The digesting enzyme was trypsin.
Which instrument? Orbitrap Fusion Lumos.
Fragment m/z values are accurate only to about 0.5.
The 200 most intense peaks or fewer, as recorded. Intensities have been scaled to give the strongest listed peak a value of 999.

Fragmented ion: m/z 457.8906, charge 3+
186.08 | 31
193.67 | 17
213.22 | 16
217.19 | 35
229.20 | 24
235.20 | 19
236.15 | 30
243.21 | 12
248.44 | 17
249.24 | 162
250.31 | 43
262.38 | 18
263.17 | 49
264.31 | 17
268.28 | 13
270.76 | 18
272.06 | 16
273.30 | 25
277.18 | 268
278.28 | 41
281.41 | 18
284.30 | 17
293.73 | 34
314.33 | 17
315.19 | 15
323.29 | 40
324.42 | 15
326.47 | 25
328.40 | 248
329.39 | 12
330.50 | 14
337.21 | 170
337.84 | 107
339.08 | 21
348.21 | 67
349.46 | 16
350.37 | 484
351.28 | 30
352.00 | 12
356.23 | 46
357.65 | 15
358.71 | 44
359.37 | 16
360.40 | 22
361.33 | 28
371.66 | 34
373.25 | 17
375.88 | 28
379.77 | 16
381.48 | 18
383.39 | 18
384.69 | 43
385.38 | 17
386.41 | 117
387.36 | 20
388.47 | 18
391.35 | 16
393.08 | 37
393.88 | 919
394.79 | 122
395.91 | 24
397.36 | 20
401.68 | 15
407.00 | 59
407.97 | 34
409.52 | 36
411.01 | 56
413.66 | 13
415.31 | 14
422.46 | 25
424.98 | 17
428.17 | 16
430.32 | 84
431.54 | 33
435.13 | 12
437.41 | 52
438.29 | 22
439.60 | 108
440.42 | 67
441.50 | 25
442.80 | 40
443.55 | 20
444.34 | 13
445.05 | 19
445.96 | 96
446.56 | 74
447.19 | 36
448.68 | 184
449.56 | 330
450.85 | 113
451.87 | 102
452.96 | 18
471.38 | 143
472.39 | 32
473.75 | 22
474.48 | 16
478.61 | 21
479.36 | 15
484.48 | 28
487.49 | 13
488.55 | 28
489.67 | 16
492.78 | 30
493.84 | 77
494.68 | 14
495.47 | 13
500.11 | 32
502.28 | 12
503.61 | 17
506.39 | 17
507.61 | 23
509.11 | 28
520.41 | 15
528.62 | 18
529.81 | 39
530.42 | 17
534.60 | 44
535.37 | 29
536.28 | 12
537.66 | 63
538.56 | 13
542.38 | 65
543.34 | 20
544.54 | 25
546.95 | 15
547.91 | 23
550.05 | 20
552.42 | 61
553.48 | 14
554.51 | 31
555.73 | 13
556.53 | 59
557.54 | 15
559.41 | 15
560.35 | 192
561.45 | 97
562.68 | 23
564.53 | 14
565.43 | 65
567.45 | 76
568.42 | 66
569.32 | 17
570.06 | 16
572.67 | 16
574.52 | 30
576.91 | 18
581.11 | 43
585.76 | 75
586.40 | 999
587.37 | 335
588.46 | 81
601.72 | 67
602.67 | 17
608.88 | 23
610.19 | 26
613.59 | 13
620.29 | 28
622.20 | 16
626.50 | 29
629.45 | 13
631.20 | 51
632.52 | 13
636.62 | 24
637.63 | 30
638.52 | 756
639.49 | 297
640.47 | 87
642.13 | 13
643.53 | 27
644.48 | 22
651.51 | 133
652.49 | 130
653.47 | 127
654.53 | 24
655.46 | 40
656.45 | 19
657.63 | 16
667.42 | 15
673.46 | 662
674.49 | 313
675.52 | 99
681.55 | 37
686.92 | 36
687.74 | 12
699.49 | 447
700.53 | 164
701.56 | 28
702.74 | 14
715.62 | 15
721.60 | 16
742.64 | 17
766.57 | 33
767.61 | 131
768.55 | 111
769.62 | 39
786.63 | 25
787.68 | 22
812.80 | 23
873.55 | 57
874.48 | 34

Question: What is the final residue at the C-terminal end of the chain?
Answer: Histidine (H).

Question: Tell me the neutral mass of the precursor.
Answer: A neutral mass of 1370.650 Da follows from (m/z − 1.00728) × 3.

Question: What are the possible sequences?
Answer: HTGYTLLDDISH
Match probability: 99%

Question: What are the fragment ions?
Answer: 328.40 b6-H2O²⁺; 337.21 b6²⁺; 350.37 y6²⁺; 393.88 b7²⁺; 471.38 y4; 472.39 y4 13C; 560.35 b5; 586.40 y5; 587.37 y5 13C; 673.46 b6; 674.49 b6 13C; 699.49 y6; 700.53 y6 13C; 786.63 b7

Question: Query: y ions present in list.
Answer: y4, y5 and y6.

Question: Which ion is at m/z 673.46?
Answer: At m/z 673.46: b6, corresponding to the first 6 residues (HTGYTL), charge 1+.